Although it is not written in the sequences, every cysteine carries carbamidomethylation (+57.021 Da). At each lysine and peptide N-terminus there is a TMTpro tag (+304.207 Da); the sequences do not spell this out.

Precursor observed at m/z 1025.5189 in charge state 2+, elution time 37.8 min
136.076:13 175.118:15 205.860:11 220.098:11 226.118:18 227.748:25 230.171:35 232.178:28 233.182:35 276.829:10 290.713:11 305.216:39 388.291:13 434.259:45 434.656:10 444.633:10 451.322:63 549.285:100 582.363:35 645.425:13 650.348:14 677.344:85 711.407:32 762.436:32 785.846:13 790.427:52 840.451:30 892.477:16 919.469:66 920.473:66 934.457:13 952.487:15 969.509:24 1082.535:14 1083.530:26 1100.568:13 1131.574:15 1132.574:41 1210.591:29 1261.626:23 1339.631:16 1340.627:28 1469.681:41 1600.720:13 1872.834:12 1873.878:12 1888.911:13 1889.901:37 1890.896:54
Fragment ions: 451.322: y1 +K, 582.363: y2 +M, 711.407: y3 +E, 840.451: y4 +E, 1131.574: y6 +YQ, 434.259: b1 +E, 549.285: b2 +D, 677.344: b3 +Q, 790.427: b4 +L, 919.469: b5 +E, 1082.535: b6 +Y, 1210.591: b7 +Q, 1339.631: b8 +E, 762.436: a4, 136.076: Y immonium, 305.216: cleaved tag, 920.473: b5 M+1
Top hit: EDQLEYQEEMK
How sure: almost certain, 99%
Precursor mass error: +0.5 ppm; Cleavages seen: 10 of 10; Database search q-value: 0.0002; Source protein: Dedicator of cytokinesis protein 9 (DOCK9, Q9BZ29); Location: 2040-2050; Taxon: Homo sapiens; Stretches of unproven order: none

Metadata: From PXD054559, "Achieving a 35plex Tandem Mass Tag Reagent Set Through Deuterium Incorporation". Species: Homo sapiens. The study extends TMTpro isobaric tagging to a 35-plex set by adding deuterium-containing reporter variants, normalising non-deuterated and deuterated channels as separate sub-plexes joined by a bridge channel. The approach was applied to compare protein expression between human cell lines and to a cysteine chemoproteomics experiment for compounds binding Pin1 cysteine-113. The sample: material: cells. Proteins were proteolysed with trypsin. Dissociation method: HCD.